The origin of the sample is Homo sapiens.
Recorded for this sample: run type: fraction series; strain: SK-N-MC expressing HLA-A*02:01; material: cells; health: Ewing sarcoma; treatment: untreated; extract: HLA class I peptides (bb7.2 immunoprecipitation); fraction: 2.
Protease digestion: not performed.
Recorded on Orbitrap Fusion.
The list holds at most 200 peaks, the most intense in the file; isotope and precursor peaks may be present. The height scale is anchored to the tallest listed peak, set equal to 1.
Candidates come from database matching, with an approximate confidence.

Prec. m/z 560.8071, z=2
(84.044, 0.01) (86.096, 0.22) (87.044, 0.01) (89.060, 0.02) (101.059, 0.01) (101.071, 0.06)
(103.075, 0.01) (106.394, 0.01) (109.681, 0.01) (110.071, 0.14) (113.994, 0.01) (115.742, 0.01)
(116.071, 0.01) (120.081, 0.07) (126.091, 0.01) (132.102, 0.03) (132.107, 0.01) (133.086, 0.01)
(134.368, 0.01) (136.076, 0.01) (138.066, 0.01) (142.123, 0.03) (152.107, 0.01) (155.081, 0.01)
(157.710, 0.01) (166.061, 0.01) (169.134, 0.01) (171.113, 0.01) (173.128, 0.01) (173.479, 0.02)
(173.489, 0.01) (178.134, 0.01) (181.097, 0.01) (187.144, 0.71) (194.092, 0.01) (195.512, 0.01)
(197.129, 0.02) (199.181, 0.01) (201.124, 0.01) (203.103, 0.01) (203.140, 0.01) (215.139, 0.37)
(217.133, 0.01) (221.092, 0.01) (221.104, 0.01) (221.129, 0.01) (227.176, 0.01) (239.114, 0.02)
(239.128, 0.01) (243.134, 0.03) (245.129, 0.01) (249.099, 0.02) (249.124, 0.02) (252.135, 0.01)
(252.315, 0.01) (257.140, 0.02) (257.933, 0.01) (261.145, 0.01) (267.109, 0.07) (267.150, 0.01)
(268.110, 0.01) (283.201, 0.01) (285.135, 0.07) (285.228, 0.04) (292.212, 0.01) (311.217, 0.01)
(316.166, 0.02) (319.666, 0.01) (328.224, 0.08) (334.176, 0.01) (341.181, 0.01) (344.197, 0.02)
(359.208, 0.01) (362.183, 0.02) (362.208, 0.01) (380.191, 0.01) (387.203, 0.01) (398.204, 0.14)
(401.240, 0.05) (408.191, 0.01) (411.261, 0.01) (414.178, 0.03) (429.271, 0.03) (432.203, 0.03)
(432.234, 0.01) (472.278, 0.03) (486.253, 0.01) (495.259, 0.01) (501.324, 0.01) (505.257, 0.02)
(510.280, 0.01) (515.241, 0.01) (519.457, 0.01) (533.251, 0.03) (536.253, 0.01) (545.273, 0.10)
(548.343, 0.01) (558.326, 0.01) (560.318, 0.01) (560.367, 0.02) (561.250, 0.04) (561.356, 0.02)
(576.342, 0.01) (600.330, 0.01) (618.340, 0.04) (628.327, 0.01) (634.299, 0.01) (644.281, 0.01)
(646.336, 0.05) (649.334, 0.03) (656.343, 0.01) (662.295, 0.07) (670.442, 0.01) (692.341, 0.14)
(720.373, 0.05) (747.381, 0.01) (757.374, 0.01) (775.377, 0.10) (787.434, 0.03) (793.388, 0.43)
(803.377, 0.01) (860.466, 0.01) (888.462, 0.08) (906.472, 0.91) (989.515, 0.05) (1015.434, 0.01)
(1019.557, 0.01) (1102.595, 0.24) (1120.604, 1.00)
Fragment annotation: 132.10 y1 +L, 261.15 y2 +E, 398.20 y3 +H, 545.27 y4 +F, 692.34 y5 +F, 793.39 y6 +T, 906.47 y7 +L, 1019.56 y8 +L, 510.28 y8++, 215.14 b2 +TL, 328.22 b3 +L, 429.27 b4 +T, 576.34 b5 +F, 860.47 b7 +FH, 989.52 b8 +E, 495.26 b8++, 243.13 y2-H2O, 380.19 y3-H2O, 775.38 y6-H2O, 888.46 y7-H2O, 197.13 b2-H2O, 411.26 b4-H2O, 558.33 b5-H2O, 486.25 b8-H2O++, 187.14 a2, 548.34 a5, 1120.60 prec, 199.18 int LL-CO, 221.13 int TF-CO, 227.18 int LL, 239.11 int HE-CO, 249.10 int HE-H2O, 249.12 int TF, 257.14 int FH-CO, 267.11 int HE, 285.14 int FH, 344.20 int LTF-H2O, 362.21 int LTF, 414.18 int FHE, 432.20 int FFH, 533.25 int TFFH, 561.25 int FFHE, 84.04 imm(E-H2O), 86.10 imm(L/I), 110.07 imm(H), 120.08 imm(F), 268.11 int HE 13C
Peptide call: TLLTFFHEL (high)
Elemental formula: C55H81N11O14
Monoisotopic mass: 1119.5964 Da
Backbone bonds with an ion: 8 of 8
Protein: Fanconi anemia group I protein (FANCI, Q9NVI1)
Organism: Homo sapiens
Neutral mass: 1119.600 Da